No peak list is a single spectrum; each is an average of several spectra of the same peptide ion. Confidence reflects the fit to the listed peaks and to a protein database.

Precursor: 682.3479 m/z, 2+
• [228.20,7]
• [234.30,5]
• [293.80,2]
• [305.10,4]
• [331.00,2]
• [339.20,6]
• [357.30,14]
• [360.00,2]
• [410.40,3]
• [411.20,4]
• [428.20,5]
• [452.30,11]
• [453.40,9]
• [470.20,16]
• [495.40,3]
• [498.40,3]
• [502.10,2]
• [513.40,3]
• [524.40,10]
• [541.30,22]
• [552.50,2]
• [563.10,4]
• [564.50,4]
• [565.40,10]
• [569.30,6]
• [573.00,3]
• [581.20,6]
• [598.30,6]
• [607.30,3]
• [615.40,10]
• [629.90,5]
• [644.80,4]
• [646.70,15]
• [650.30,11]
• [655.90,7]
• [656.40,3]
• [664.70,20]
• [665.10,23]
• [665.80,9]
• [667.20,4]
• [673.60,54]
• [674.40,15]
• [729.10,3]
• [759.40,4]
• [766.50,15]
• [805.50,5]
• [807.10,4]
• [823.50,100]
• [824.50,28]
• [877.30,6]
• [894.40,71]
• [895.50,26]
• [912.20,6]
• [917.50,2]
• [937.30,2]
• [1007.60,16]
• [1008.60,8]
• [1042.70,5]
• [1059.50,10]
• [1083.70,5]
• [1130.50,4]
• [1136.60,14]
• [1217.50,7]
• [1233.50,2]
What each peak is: 234.30 is y2, 565.40 is y5, 766.50 is y7, 823.50 is y8, 894.40 is y9, 1007.60 is y10, 1136.60 is y11, 228.20 is b2, 357.30 is b3, 470.20 is b4, 541.30 is b5, 598.30 is b6, 1059.50 is b10, 1130.50 is b11, 805.50 is y8-H2O, 339.20 is b3-H2O, 524.40 is b5-NH3, 1042.70 is b10-NH3, 513.40 is a5, 452.30 is y4 or b4-H2O, 673.60 is parent-H2O^2, 824.50 is y8+i, 1008.60 is y10+i
Sequence: LNELAGSNIM[Oxidation]ASK [secure]
Molecular formula: C56H98N16O21S; Monoisotopic mass: 1362.6813 Da; Intensity explained: 63%; Source protein: Midasin (mdn1, O94248); Position in protein: 1494-1506; Organism: Schizosaccharomyces pombe; Stretches of unproven order: L1-N2, S7-N8, I9-M10, S12-K13

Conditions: organism=Schizosaccharomyces pombe. The peptide ions were fragmented by CID. Fragment masses are of low resolution, good to about 0.5 m/z.